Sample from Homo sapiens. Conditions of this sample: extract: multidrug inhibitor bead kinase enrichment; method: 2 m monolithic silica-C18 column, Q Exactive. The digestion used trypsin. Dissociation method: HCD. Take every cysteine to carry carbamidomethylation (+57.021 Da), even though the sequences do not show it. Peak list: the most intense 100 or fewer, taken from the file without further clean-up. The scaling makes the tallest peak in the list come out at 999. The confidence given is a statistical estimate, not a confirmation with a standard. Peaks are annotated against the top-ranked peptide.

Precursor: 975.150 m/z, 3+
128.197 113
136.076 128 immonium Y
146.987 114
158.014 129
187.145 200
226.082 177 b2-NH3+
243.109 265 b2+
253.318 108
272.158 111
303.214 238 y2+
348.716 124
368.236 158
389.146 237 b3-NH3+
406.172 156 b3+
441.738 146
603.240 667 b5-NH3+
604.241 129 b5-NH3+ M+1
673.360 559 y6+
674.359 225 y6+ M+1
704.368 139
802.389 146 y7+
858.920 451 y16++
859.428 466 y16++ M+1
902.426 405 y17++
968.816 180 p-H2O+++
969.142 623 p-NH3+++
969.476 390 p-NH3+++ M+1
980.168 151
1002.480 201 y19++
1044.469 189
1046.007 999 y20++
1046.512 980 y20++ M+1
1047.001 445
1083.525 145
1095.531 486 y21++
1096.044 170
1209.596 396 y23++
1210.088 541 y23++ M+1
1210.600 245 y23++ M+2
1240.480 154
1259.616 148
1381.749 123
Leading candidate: QNYVDLVSSLSPSLESSSQVEPGTDRK as its M+1 isotope
ID confidence: fairly confident, 90%
Mods: none
Chemical formula: C123H200N34O48
Theoretical neutral mass: 2921.4254 Da
Intensity explained: 76%
Source protein: Enoyl-CoA delta isomerase 2 (ECI2, O75521)
Position in protein: 109-135
Species: Homo sapiens
Precursor neutral mass: 2922.428 Da (M+1 peak)